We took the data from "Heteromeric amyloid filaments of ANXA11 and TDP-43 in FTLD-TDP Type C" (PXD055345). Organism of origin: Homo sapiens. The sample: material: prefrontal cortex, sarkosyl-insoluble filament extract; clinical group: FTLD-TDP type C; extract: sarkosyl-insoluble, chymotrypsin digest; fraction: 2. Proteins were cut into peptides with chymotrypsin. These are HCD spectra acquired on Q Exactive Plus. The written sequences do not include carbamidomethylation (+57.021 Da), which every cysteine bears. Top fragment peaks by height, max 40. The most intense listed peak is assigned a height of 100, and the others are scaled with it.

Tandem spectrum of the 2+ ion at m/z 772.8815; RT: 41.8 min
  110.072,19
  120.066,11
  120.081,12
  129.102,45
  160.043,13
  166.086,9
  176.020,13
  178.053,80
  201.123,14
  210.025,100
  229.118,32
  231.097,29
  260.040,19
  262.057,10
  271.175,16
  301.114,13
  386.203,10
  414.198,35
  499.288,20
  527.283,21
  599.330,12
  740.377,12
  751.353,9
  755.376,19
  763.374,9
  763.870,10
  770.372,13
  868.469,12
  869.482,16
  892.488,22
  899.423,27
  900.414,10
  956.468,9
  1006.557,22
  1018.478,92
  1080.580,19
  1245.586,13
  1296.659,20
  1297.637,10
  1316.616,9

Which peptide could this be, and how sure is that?
LDAGGIPRTAQSEET (99%)

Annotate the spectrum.
120.07	y1
1018.48	y9
229.12	b2
414.20	b5
527.28	b6
1080.58	b11
1296.66	b13
231.10	y2-18
201.12	a2
386.20	a5
499.29	a6
763.87	p-18(2+)
301.11	int(DAGG)

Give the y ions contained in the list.
y1 and y9.

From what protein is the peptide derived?
Calcium/calmodulin-dependent protein kinase type II subunit alpha (CAMK2A, Q9UQM7), residues 438 to 452.

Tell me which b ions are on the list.
b2, b5, b6, b11 and b13.